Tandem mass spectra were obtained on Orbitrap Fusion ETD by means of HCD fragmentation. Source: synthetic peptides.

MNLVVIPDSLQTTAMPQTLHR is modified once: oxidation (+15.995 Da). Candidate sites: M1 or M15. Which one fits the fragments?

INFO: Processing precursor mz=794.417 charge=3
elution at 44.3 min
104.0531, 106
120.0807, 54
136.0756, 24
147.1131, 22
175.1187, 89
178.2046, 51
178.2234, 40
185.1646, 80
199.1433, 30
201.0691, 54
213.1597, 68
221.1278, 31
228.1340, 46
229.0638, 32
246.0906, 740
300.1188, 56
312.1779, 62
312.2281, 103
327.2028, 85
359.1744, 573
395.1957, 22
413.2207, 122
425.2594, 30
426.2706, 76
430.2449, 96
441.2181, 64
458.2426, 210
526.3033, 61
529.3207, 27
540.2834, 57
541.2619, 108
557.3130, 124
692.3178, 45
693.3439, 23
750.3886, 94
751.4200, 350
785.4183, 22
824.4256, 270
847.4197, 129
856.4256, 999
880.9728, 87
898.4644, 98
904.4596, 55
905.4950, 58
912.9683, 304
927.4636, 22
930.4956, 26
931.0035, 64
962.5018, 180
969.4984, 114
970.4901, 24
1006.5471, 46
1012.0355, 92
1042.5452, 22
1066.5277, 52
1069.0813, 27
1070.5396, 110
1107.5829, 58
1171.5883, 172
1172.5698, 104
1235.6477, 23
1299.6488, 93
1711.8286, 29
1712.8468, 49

Modified at M15: MNLVVIPDSLQTTAM[Oxidation]PQTLHR. A modification at M15 accounts for b(2) at 246.0906, b(3) at 359.1744 and y(15)^2 at 856.4256, whereas one at M1 does not.

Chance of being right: 99%
What each peak is:
* 104.0531 = imm(M)
* 175.1187 = y(1)
* 185.1646 = int. LV-28
* 199.1433 = int. VV
* 213.1597 = int. LV
* 228.1340 = int. NL
* 229.0638 = b(2)-17
* 246.0906 = b(2)
* 300.1188 = int. PDS
* 312.1779 = y(2)
* 312.2281 = int. LVV
* 327.2028 = int. NLV
* 359.1744 = b(3)
* 425.2594 = y(3)
* 426.2706 = int. NLVV
* 430.2449 = a(4)
* 441.2181 = b(4)-17
* 458.2426 = b(4)
* 529.3207 = a(5)
* 540.2834 = b(5)-17
* 541.2619 = int. PDSLQ
* 557.3130 = b(5)
* 750.3886 = y(13)^2
* 751.4200 = y(6)
* 824.4256 = y(15)-64^2
* 847.4197 = y(15)-18^2
* 856.4256 = y(15)^2
* 880.9728 = y(16)-64^2
* 898.4644 = y(7)
* 904.4596 = y(16)-17^2
* 905.4950 = y(8)-64
* 912.9683 = y(16)^2
* 930.4956 = y(17)-64^2
* 962.5018 = y(17)^2
* 969.4984 = b(9)
* 970.4901 = b(9) 13C
* 1006.5471 = y(9)-64
* 1012.0355 = y(18)^2
* 1070.5396 = y(9)
* 1107.5829 = y(10)-64
* 1171.5883 = y(10)
* 1235.6477 = y(11)-64
* 1299.6488 = y(11)
* 1711.8286 = y(15)
* 1712.8468 = y(15) 13C